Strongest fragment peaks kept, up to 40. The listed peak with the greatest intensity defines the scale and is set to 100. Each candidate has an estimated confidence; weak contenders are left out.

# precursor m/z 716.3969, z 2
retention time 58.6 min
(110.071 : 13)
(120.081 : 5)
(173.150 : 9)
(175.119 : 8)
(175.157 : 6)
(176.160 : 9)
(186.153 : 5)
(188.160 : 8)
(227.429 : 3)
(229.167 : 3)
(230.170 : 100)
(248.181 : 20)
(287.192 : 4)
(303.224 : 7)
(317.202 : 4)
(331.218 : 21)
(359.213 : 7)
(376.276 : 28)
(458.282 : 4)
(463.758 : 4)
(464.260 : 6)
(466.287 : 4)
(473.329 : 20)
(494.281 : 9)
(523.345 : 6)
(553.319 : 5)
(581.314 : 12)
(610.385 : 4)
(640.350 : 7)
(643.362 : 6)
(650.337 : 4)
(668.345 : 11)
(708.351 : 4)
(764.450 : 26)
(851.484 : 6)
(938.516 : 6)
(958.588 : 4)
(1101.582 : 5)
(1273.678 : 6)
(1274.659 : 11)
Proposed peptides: {"[TMT6plex]-TYSSPGSFK[TMT6plex]": "99%"}
Mods: a TMT 6/10/11-plex tag on the N-terminus and a TMT 6/10/11-plex tag on K9
Formula: C60[13C]8H104N12[15N]2O19
Theoretical neutral mass: 1430.7811 Da
Matched intensity: 61%
Backbone bonds with an ion: 6 of 8
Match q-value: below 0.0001
Protein match: Zinc finger CCHC domain-containing protein 7 (ZCCHC7, Q8N3Z6)
Protein's organism: Homo sapiens
Observed mass: 1430.779 Da
Fragment ions: tag ion 230.170, y1+ 376.276, y5+ 764.450, b1+ 331.218, b3+ 581.314, b4+ 668.345, b2+ 494.281, a1+ 303.224, a4+ 640.350, y2+ 523.345, y7+ 938.516, y6+ 851.484, y8+ 1101.582, a3+ 553.319, Imm-F 120.081, a2+ 466.287, b4-H2O+ 650.337

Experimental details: Sample organism: Homo sapiens. Sample details: strain: HUDEP2; material: cells; mixed conditions: wild type and HBB knockout. Cleavage enzyme: trypsin. The mass spectrometer used was LTQ Orbitrap, with HCD as the fragmentation method.